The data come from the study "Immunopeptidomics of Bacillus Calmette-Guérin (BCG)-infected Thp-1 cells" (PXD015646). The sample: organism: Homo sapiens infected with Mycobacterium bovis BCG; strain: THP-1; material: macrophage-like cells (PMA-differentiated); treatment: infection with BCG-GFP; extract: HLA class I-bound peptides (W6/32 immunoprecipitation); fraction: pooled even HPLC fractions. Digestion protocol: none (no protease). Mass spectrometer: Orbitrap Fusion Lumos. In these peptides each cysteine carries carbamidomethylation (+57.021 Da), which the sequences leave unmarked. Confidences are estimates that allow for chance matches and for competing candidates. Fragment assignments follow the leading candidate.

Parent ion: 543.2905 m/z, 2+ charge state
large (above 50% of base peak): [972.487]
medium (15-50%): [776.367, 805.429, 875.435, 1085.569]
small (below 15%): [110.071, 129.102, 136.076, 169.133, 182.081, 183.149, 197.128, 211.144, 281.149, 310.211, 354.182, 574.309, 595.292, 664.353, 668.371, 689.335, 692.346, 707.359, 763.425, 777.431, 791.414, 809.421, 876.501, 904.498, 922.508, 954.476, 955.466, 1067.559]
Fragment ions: 182.081 (y1); 281.149 (y2); 574.309 (y4); 689.335 (y5); 776.367 (y6); 875.435 (y7); 972.487 (y8); 211.144 (b2); 310.211 (b3); 668.371 (b6); 805.429 (b7); 904.498 (b8); 954.476 (y8-H2O); 955.466 (y8-NH3); 183.149 (a2); 777.431 (a7); 876.501 (a8); 1085.569 (parent); 169.133 (internal PV-CO); 197.128 (internal PV); 692.346 (internal PVSDRH); 110.071 (Imm-H); 136.076 (Imm-Y)
Top candidate: LPVSDRHVY
Chance of being right: 99%
Chemical formula: C49H76N14O14 | Backbone bonds with an ion: 8 of 8 | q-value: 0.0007 | Order taken from the database: none